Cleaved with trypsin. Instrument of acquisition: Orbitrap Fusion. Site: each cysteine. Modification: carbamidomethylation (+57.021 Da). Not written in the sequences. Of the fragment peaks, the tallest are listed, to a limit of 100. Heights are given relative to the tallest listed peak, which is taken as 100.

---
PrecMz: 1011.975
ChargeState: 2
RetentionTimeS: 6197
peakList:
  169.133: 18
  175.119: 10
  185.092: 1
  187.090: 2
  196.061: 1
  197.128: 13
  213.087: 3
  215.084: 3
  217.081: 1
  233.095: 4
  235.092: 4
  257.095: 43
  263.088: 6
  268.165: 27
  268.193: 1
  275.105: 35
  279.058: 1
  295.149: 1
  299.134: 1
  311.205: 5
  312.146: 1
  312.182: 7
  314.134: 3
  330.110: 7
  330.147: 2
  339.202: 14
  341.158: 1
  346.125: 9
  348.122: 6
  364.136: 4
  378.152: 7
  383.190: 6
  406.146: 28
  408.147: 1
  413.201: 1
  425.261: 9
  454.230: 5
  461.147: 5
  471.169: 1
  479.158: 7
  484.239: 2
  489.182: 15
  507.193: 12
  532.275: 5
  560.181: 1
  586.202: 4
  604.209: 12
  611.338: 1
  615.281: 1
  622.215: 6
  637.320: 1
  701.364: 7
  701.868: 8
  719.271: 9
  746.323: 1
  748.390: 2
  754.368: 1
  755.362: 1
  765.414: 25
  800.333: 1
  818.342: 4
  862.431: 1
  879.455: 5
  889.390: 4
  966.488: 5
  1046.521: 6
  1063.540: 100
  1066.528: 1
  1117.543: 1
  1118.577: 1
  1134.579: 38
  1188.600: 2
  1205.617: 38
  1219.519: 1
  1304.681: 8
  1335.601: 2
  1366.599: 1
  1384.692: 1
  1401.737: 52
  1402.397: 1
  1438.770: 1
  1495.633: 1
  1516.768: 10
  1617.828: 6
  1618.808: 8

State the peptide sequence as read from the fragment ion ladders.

Neutral mass 2021.935 Da (precursor m/z 1011.975, 2+).

Starting from water plus a proton (19.018), the y series reads from the C-terminus:
y1 175.119: +156.101 = R
y3 425.261: +250.142 = a mass that would fit H + L/I
y4 611.338: +186.077 = W
y6 765.414: +154.076 = a mass that would fit G + P
y7 879.455: +114.041 = N
y8 966.488: +87.033 = S
y9 1063.540: +97.052 = P
y10 1134.579: +71.039 = A
y11 1205.617: +71.038 = A
y12 1304.681: +99.064 = V
y13 1401.737: +97.056 = P
y14 1516.768: +115.031 = D
From: last y ion; to: whole peptide (MH+); difference: 506.17 = a stretch that the mass alone does not identify

b ions read from the N-terminal end; the starting point is a proton (1.007):
b(n) 275.105: +274.098 = a stretch that the mass alone does not identify
b(n) 406.146: +131.041 = M
b(n) 507.193: +101.047 = T
b(n) 622.215: +115.022 = D
b(n) 719.271: +97.056 = P
b(n) 818.342: +99.071 = V

Reading, N- to C-terminus: <gap 274.098>MTDPVAAPSN<gap 154.076>W<gap 250.142>R (unresolved stretches are given as masses).

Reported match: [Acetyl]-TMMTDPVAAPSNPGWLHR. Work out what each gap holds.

274.098 Da is [Acetyl]-TM, whose residues add up to 274.099.
154.076 Da is PG, whose residues add up to 154.074.
250.142 Da is LH, whose residues add up to 250.143.
The whole peptide comes to 2021.945 Da, against 2021.935 measured.

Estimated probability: 99%
Assignments:
internal PV-CO: 169.133
y1: 175.119
internal PS: 185.092
internal PV: 197.128
internal DP: 213.087
internal MT-H2O: 215.084
internal TD: 217.081
internal MT: 233.095
internal MM-CO: 235.092
b2-H2O: 257.095
internal MM: 263.088
internal PVA: 268.165
b2: 275.105
y2-NH3: 295.149
internal PSN: 299.134
internal TDP: 314.134
internal MTD-H2O: 330.110
internal PVAA: 339.202
internal PGW: 341.158
internal MMT-H2O: 346.125
internal MTD: 348.122
internal MMT: 364.136
a3: 378.152
internal DPVA: 383.190
b3: 406.146
internal TDPV: 413.201
y3: 425.261
internal MMTD: 479.158
b4-H2O: 489.182
b4: 507.193
y9^2: 532.275
b5-H2O: 604.209
y4: 611.338
b5: 622.215
y13^2: 701.364
y13^2 isotope: 701.868
b6: 719.271
y6-NH3: 748.390
y6: 765.414
b7-H2O: 800.333
b7: 818.342
y7-NH3: 862.431
y7: 879.455
y8: 966.488
y9-NH3: 1046.521
y9: 1063.540
y10-NH3: 1117.543
y10: 1134.579
y11-NH3: 1188.600
y11: 1205.617
y12: 1304.681
y13: 1401.737
y14: 1516.768